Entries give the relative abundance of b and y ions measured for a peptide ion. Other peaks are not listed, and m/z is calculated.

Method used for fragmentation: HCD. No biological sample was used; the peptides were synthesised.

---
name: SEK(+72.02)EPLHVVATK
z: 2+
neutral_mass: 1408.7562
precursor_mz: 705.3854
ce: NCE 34
mass: [147.113,217.082,248.160,319.198,327.700,417.198,418.266,432.769,447.222,517.334,546.241,597.348,632.333,643.293,654.393,661.869,767.477,864.530,893.436,992.505,993.573,1091.573,1162.610,1193.689]
intensity: [31.1,16.9,18.7,22.8,2.2,62.9,23.0,6.8,3.0,15.2,9.2,8.6,2.5,2.0,20.0,2.8,5.9,100.0,11.2,10.9,24.0,10.8,9.7,14.9]
ion: ["y1","b2","y2","y3","y6²⁺","b3","y4","y8²⁺","b7²⁺","y5","b4","y10²⁺","b11²⁺","b5","y6","y11²⁺","y7","y8","b7","b8","y9","b9","b10","y10"]

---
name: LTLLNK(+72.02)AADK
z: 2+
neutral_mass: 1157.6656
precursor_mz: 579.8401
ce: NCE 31
mass: [147.113,215.139,262.140,328.223,333.177,359.690,404.214,416.232,441.307,472.774,555.350,604.330,718.373,755.466,826.503,831.457,944.541,1012.567,1045.589]
intensity: [100.0,64.9,13.1,10.3,15.3,0.6,18.5,5.1,0.4,11.5,1.5,23.7,66.9,2.0,1.6,83.3,61.8,2.2,19.8]
ion: ["y1","b2","y2","b3","y3","y6²⁺","y4","y7²⁺","b4","y8²⁺","b5","y5","y6","b6","b7","y7","y8","b9","y9"]

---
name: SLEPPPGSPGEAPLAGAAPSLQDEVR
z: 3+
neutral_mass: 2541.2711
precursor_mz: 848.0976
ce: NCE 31
mass: [175.119,201.123,274.187,330.166,380.203,403.230,423.719,427.219,472.246,518.257,524.271,607.312,621.324,646.315,712.381,759.400,765.378,846.432,889.458,943.484,1014.521,1058.537,1085.559,1107.063,1119.532,1142.580,1213.617,1216.584,1329.668,1400.706,1423.754,1457.727,1494.791,1599.801]
intensity: [32.9,42.8,6.4,17.7,2.9,8.9,1.5,11.7,47.0,4.3,2.7,3.6,0.4,12.3,5.4,6.7,14.9,11.9,0.3,100.0,19.2,9.2,3.6,6.3,17.2,16.1,6.8,1.0,1.1,2.5,5.7,0.9,1.1,0.8]
ion: ["y1","b2","y2","b3","y6²⁺","y3","y7²⁺","b4","y8²⁺","y4","b5","y12²⁺","b6","y5","y14²⁺","y6","b8","y7","y18²⁺","y8","y9","y22²⁺","y10","y23²⁺","b12","y11","y12","b13","b14","b15","y14","b16","y15","b18"]

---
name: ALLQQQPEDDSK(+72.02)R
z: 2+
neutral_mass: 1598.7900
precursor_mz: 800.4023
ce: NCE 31
mass: [175.119,185.128,298.213,375.235,426.271,459.712,462.267,523.741,554.330,577.294,587.770,651.800,682.388,692.321,708.342,713.346,764.884,821.364,918.416,1023.511,1046.475,1174.533,1302.592,1415.676]
intensity: [9.6,24.0,14.0,1.8,8.8,7.1,10.8,1.5,6.4,10.4,0.6,2.3,4.5,6.0,1.9,0.1,0.1,3.8,100.0,0.1,16.9,16.5,3.6,2.1]
ion: ["y1","b2","b3","y2","b4","y7²⁺","y3","y8²⁺","b5","y4","y9²⁺","y10²⁺","b6","y5","y11²⁺","b12²⁺","y12²⁺","y6","y7","b9","y8","y9","y10","y11"]

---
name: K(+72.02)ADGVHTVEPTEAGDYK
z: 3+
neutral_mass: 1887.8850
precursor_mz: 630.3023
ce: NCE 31
mass: [147.113,272.160,277.134,310.176,340.672,387.187,391.196,392.180,425.203,444.209,482.225,505.251,543.277,553.262,553.777,673.815,680.336,682.304,751.860,781.384,783.352,809.373,844.892,880.405,1009.495,1108.516,1209.563,1346.622]
intensity: [44.1,100.0,4.4,98.2,56.9,32.4,80.9,12.5,8.2,10.2,41.0,33.0,26.6,44.6,1.0,5.3,17.3,32.9,9.5,25.6,29.4,32.5,39.8,98.1,91.1,32.8,23.0,2.5]
ion: ["y1","b2","y5²⁺","y2","b6²⁺","b3","b7²⁺","y7²⁺","y3","b4","y4","b9²⁺","b5","y5","b10²⁺","y12²⁺","b6","y6","y14²⁺","b7","y7","y15²⁺","y16²⁺","y8","b9","y10","y11","y12"]

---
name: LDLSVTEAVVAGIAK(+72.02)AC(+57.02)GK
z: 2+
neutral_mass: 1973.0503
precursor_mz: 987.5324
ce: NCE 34
mass: [147.113,204.134,229.118,342.202,429.234,528.303,829.430,876.461,928.499]
intensity: [39.6,25.1,100.0,29.8,35.2,21.5,28.9,25.4,19.6]
ion: ["y1","y2","b2","b3","b4","b5","b8","y8","b9"]

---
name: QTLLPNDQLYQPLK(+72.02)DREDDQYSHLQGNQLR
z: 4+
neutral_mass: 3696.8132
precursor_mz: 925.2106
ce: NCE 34
mass: [175.119,230.114,288.203,343.198,416.262,456.282,483.267,526.783,530.305,568.264,587.326,608.315,620.298,672.344,715.385,729.858,787.371,795.391,828.469,838.077,892.432,929.943,930.126,965.528,972.813,987.457,1011.155,1049.169,1052.560,1081.520,1087.515,1119.215,1120.563,1144.057,1192.583,1215.623,1256.612,1338.144,1343.682,1394.686,1458.708,1458.715,1516.229,1573.250,1573.735,1621.777]
intensity: [15.8,54.4,2.1,44.5,2.0,11.5,8.2,4.2,2.7,23.2,18.8,3.8,1.7,4.5,31.2,6.0,2.1,16.4,26.6,5.2,11.8,18.5,4.2,12.5,4.4,6.6,4.8,4.8,11.1,36.0,6.7,4.3,2.6,3.6,100.0,5.7,24.8,49.8,25.6,23.9,15.4,15.4,9.7,7.8,13.1,2.9]
ion: ["y1","b2","y2","b3","y3","b4","y8²⁺","y9²⁺","y4","y14³⁺","y5","y10²⁺","y15³⁺","y11²⁺","y6","y12²⁺","y13²⁺","y19³⁺","y7","y20³⁺","y21³⁺","y15²⁺","y22³⁺","y8","y23³⁺","y16²⁺","y24³⁺","y25³⁺","y9","y26³⁺","y17²⁺","y27³⁺","b18²⁺","y18²⁺","y19²⁺","y10","y20²⁺","y21²⁺","y11","y22²⁺","y12","y23²⁺","y24²⁺","y25²⁺","y13","y26²⁺"]

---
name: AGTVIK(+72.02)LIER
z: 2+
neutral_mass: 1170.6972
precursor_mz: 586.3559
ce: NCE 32
mass: [129.066,175.119,230.114,304.162,329.182,365.727,417.246,422.269,442.266,471.803,530.330,642.382,730.446,755.466,843.530,942.598,1043.646,1100.667]
intensity: [18.1,84.9,31.6,21.9,84.7,4.1,29.5,27.6,28.5,4.6,44.6,2.4,75.2,0.8,100.0,19.9,5.4,2.7]
ion: ["b2","y1","b3","y2","b4","y5²⁺","y3","y6²⁺","b5","y7²⁺","y4","b6","y5","b7","y6","y7","y8","y9"]

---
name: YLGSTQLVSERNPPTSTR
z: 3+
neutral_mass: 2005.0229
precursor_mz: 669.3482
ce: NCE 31
mass: [175.119,277.155,329.680,334.176,363.199,421.208,561.299,572.789,617.825,622.323,658.352,678.865,723.373,742.894,772.395,793.418,836.934,862.467,865.445,865.939,921.987,1078.542,1144.571]
intensity: [32.8,28.7,0.9,6.4,2.0,0.6,23.0,5.5,1.0,11.8,2.9,12.9,0.6,3.1,1.3,12.5,8.0,2.4,100.0,92.5,15.8,6.1,0.6]
ion: ["y1","b2","y6²⁺","b3","y3","b4","y5","y10²⁺","b11²⁺","y11²⁺","y6","y12²⁺","b13²⁺","y13²⁺","y7","y14²⁺","y15²⁺","b8","y16²⁺","b16²⁺","y17²⁺","b10","y10"]

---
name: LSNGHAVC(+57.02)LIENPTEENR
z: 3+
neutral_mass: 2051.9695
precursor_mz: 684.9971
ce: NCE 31
mass: [175.119,201.123,289.162,373.177,418.204,420.195,430.199,476.737,533.279,547.247,580.284,597.800,648.295,679.352,745.348,839.383,859.390,952.467,988.433,1065.551,1101.517,1194.594,1214.601,1308.636,1374.632]
intensity: [95.7,28.9,24.9,71.7,38.4,36.0,30.3,16.6,8.3,21.5,41.3,6.4,97.0,29.4,100.0,72.5,49.9,59.3,54.9,25.4,7.5,0.9,1.1,2.2,2.7]
ion: ["y1","b2","y2","y6²⁺","y3","b8²⁺","y7²⁺","b9²⁺","b10²⁺","y4","b6","b11²⁺","y5","b7","y6","b8","y7","b9","y8","b10","y9","b11","y10","b12","y11"]

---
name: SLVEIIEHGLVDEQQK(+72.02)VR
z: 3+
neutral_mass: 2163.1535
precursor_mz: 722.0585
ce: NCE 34
mass: [175.119,201.123,274.187,300.192,429.234,474.303,542.318,602.362,690.865,730.421,755.386,811.928,859.463,868.471,932.992,974.490,978.525,982.526,1073.559,1091.609,1186.643,1190.678,1243.664,1305.705,1380.723,1509.766,1622.850]
intensity: [39.4,100.0,19.8,19.2,11.9,16.2,3.5,26.5,35.9,28.6,10.8,9.4,43.3,12.4,17.7,49.7,11.0,32.2,37.8,9.6,16.7,4.6,66.3,3.2,22.3,12.6,2.8]
ion: ["y1","b2","y2","b3","b4","y3","b5","y4","y11²⁺","y5","y12²⁺","y13²⁺","y6","y14²⁺","y15²⁺","y7","b9","y16²⁺","y8","b10","y9","b11","y10","b12","y11","y12","y13"]

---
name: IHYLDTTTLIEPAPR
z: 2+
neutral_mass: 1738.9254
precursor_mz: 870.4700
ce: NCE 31
mass: [175.119,251.150,272.172,343.209,414.214,440.262,473.237,527.298,569.304,586.322,607.325,642.325,682.388,743.372,795.472,813.928,896.520,945.468,997.568,1058.552,1098.615,1171.636,1213.642,1300.678,1326.726,1397.731,1489.790,1626.849]
intensity: [21.1,100.0,2.0,3.2,50.3,33.9,3.6,3.3,8.2,2.9,0.6,6.2,6.8,2.7,4.2,32.2,7.7,0.6,6.8,0.9,10.5,2.7,13.9,0.5,31.2,0.6,45.0,0.5]
ion: ["y1","b2","y2","y3","b3","y4","b8²⁺","b4","y5","b10²⁺","y11²⁺","b5","y6","b6","y7","y14²⁺","y8","b8","y9","b9","y10","b10","y11","b11","y12","b12","y13","y14"]

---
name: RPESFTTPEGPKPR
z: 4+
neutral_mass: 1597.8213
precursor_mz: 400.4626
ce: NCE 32
mass: [175.119,249.163,254.161,260.817,272.172,277.674,328.182,342.195,377.205,383.204,390.722,410.203,441.246,470.236,491.769,497.319,523.251,551.762,554.341,565.304,617.304,673.341,683.383,718.352,780.436,881.484]
intensity: [70.6,2.6,32.8,5.7,46.4,14.2,1.5,3.5,3.7,78.4,100.0,0.8,23.2,46.5,50.2,4.5,3.4,2.2,19.8,1.3,14.9,0.9,6.0,0.7,19.3,2.3]
ion: ["y1","y4²⁺","b2","y7³⁺","y2","y5²⁺","y9³⁺","y6²⁺","y10³⁺","b3","y7²⁺","b7²⁺","y8²⁺","b4","y9²⁺","y4","b9²⁺","b10²⁺","y5","y10²⁺","b5","y12²⁺","y6","b6","y7","y8"]